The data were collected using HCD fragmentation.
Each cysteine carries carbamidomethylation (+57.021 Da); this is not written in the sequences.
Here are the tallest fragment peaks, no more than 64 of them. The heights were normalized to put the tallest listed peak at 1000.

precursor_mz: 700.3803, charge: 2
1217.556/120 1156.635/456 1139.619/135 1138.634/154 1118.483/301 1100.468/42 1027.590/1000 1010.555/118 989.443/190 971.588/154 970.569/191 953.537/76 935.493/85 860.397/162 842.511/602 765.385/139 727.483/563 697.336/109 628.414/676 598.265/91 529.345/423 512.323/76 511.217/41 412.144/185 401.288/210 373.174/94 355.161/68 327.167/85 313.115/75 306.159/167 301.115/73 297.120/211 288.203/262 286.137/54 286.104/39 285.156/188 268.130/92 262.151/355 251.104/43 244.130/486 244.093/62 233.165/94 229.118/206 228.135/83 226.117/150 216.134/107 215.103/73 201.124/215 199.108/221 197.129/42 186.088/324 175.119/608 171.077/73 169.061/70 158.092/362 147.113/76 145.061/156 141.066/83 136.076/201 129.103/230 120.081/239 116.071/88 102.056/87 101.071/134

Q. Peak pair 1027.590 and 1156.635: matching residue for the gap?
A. The step is 129.045; glutamate (E) has residue mass 129.043 and matches it.

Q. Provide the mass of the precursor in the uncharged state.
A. Applying (m/z − 1.00728) × 2 yields 1398.746 Da.

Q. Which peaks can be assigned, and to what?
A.
immonium Q	101.071
immonium E	102.056
b2	145.061
y1-NH3	158.092
y1	175.119
int(GQ)	186.088
int(VE-CO)	201.124
int(DV)	215.103
a3	216.134
b3-H2O	226.117
int(VQ)	228.135
int(VE)	229.118
int(QD)	244.093
b3	244.130
y2	288.203
int(GQD)	301.115
b4-H2O	355.161
b4	373.174
y3	401.288
y4-NH3	512.323
y4	529.345
y5	628.414
y6	727.483
y7	842.511
y8-NH3	953.537
y8	970.569
y9-NH3	1010.555
y9	1027.590
y10	1156.635

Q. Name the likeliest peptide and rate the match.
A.
1. SGVEGQDVVQLLR, probability 0.99

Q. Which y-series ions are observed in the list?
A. y1, y2, y3, y4, y5, y6, y7, y8, y9 and y10.

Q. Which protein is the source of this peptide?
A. Hexokinase-3 (HK3, P52790), residues 191 to 203.

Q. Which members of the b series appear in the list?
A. b2, b3 and b4.

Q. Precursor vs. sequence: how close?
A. Calculation gives m/z 700.3806, hence an error of -0.5 ppm.